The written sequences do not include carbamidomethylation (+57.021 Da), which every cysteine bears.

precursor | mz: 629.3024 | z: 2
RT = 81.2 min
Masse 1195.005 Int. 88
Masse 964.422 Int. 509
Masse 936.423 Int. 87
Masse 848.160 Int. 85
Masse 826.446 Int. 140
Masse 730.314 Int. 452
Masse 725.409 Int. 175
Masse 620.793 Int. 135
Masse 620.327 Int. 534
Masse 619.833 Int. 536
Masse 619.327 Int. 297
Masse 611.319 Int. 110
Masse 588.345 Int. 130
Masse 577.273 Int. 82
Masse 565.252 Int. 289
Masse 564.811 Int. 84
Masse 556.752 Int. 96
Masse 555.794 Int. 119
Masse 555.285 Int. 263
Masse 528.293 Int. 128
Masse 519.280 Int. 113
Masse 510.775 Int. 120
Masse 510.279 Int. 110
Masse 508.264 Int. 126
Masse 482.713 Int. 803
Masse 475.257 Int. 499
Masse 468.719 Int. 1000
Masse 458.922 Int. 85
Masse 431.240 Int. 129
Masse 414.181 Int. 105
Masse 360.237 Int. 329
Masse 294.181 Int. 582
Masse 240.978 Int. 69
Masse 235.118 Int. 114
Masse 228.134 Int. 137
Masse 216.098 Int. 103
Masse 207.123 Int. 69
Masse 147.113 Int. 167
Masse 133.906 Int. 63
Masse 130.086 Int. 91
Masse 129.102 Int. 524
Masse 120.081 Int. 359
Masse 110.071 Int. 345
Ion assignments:
147.113 → y1 +K
294.181 → y2 +F
431.240 → y3 +H
528.293 → y4 +P
730.314 → b6
414.181 → b7(2+) +P
964.422 → b8 +H
482.713 → b8(2+)
129.102 → y1-H2O
130.086 → y1-NH3
510.279 → y4-H2O
611.319 → y5-H2O
216.098 → a2
936.423 → a8
620.793 → prec-NH3(2+)
110.071 → immonium H
120.081 → immonium F
Assignment: NENRDTPHFK (0.90)
Modified residues: none; Elemental formula: C53H80N18O18; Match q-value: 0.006; Measured neutral mass: 1256.590 Da; Order not shown by the fragments: N1-T6

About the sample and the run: Experimental condition: organism: Helicobacter pylori. The digestion used trypsin.